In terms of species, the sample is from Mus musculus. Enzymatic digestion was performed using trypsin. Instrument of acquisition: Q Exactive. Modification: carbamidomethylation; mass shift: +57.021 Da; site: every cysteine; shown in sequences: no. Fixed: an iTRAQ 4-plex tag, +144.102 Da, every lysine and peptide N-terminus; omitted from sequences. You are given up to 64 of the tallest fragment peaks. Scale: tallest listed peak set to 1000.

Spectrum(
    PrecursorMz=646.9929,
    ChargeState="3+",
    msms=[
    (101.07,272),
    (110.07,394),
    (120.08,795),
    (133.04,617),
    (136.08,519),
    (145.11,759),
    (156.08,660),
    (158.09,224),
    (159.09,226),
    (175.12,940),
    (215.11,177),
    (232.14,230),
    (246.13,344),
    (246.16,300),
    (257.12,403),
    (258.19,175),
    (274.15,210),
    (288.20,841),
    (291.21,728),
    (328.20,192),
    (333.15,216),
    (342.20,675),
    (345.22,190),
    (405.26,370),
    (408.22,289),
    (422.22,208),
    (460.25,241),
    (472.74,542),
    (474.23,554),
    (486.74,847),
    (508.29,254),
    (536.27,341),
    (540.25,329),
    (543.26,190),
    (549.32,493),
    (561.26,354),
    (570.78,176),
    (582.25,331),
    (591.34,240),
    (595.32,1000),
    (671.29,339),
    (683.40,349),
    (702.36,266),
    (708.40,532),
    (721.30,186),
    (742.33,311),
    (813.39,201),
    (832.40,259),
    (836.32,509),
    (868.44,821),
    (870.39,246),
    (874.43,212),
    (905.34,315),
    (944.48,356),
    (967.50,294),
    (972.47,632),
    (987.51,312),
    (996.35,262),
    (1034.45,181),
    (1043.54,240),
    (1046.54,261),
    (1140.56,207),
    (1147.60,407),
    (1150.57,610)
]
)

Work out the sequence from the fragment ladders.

The 3+ precursor at m/z 646.9929 corresponds to a neutral mass of 1937.957 Da.

From a start of water plus a proton (19.018), the y ions read from the C-terminal end:
y1 175.12: +156.10 = R
y2 232.14: +57.02 = G
y3 345.22: +113.08 = L/I
y4 508.29: +163.07 = Y
y5 595.32: +87.03 = S
y6 708.40: +113.08 = L/I
y7 868.44: +160.04 = C(+57.02)
y8 967.50: +99.06 = V
The last y ion falls 971.46 short of MH+, which corresponds to an unresolved gap

Series: b; read from: N-terminus; start: a proton (1.007):
b1 258.19: +257.18 = L/I with the terminal +144.10
b(n) 683.40: +425.21 = an unresolved gap
b(n) 972.47: +289.07 = a gap, perhaps C(+57.02) + E

These singly charged ions give only part of the sequence: L{425.21}{289.07}VCLSYLGR. L stands for leucine or isoleucine, which have the same mass.

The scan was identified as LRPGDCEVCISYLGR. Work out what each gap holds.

RPGD weighs 425.202, for the gap of 425.21.
C[Carbamidomethyl]E weighs 289.073, for the gap of 289.07.
Peptide mass: 1937.957 Da (calculated).

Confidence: very strong
Ion assignments:
imm(C(cam)) 133.04
imm(Y) 136.08
intact tag 145.11
y1-NH3 158.09
y1 175.12
y2-NH3 215.11
y2 232.14
b1 258.19
y3-NH3 328.20
b5^2 342.20
y3 345.22
b6^2 422.22
b7^2 486.74
y4 508.29
b8^2 536.27
y14^3 561.26
y5 595.32
b5 683.40
y6 708.40
y7 868.44
a7 944.48
y8 967.50
b7 972.47